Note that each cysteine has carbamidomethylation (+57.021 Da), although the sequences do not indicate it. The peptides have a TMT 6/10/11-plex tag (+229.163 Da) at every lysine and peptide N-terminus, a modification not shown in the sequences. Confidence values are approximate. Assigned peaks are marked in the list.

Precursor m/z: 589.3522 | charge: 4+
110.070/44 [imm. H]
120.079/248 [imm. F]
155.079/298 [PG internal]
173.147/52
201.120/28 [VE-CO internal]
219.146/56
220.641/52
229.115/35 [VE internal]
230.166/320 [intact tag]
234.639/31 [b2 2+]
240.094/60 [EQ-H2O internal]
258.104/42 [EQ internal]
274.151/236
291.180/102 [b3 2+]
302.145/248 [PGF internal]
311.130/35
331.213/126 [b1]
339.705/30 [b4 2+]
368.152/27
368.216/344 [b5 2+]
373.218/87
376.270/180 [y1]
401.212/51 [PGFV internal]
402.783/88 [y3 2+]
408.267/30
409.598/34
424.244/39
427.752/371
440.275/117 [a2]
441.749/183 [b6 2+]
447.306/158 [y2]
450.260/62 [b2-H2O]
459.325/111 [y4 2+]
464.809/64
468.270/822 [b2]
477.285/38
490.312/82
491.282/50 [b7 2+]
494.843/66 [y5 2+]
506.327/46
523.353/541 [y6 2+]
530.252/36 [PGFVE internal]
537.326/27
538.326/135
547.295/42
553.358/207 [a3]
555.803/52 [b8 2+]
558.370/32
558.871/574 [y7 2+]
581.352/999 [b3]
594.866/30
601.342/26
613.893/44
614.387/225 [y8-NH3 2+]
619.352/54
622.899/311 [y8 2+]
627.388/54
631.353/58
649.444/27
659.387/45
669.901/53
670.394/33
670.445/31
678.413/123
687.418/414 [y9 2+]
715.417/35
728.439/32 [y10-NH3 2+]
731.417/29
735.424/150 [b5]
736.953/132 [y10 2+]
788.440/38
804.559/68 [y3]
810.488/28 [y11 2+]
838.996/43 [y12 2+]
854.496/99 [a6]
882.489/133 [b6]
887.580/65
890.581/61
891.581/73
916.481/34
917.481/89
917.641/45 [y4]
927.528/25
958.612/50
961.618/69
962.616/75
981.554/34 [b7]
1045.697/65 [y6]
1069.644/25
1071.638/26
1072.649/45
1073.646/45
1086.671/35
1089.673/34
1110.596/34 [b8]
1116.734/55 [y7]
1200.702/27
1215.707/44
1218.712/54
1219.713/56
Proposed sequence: THLPGFVEQAGALKAK - 0.99
Mods: only the fixed ones
Formula: C100[13C]12H183N24[15N]3O27
Error: -12.4 ppm
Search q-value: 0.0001
Species: Mus musculus

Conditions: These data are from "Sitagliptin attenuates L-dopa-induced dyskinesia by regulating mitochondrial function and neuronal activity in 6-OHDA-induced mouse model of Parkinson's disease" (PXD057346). The sample derives from Mus musculus. Sample details: run type: fraction series; material: striatum; mixed conditions: vehicle + L-dopa and sitagliptin + L-dopa; fraction: fraction 01. Protein cleavage by trypsin. How were the spectra acquired? On Orbitrap Exploris 240, using HCD.